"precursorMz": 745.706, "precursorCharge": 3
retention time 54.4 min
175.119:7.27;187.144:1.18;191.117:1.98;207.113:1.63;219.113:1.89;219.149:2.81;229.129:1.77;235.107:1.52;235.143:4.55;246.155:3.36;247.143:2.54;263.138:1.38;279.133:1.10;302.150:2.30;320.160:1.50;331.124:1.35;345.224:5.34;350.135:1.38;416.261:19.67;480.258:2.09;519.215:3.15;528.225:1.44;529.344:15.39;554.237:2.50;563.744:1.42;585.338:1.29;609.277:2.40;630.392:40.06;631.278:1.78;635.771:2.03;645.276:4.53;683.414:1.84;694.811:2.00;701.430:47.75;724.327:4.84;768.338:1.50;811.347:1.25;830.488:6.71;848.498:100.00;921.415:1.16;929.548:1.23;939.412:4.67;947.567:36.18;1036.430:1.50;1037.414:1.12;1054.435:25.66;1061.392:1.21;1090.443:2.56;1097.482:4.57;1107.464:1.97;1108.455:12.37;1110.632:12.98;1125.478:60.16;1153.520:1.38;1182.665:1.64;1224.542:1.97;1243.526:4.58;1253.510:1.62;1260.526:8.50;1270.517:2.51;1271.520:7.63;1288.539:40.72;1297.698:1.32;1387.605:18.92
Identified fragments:
175.119,y1 +R
246.155,y2 +A
345.224,y3 +V
416.261,y4 +A
529.344,y5 +I
630.392,y6 +T
701.430,y7 +A
848.498,y8 +F
947.567,y9 +V
1110.632,y10 +Y
480.258,b4
724.327,b6 +ED
811.347,b7 +S
939.412,b8 +Q
1054.435,b9 +D
1125.478,b10 +A
1288.539,b11 +Y
1387.605,b12 +V
229.129,y2-NH3
683.414,y7-H2O
830.488,y8-H2O
929.548,y9-H2O
1036.430,b9-H2O
1037.414,b9-NH3
519.215,b9-NH3 2+
1107.464,b10-H2O
1108.455,b10-NH3
554.237,b10-H2O 2+
1270.517,b11-H2O
1271.520,b11-NH3
635.771,b11-H2O 2+
1097.482,a10
191.117,internal FA-CO
207.113,internal AY-CO
219.113,internal FA
219.149,internal VF-CO
235.107,internal AY
235.143,internal YV-CO
247.143,internal VF
263.138,internal YV
302.150,internal FAT-H2O
320.160,internal FAT
331.124,internal DSQ
350.135,internal DAY
Proposed sequence: KVDHEDSQDAYVFATIAVAR
How sure: 0.99
Next best: none
Elemental formula: C98H151N27O33
Theoretical neutral mass: 2234.0968 Da
Intensity explained: 92%
Taxon: Sordaria macrospora
Measured neutral mass: 2234.096 Da
Order not shown by the fragments: K1-H4, E5-D6

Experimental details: The sample derives from Sordaria macrospora. For digestion, trypsin was used.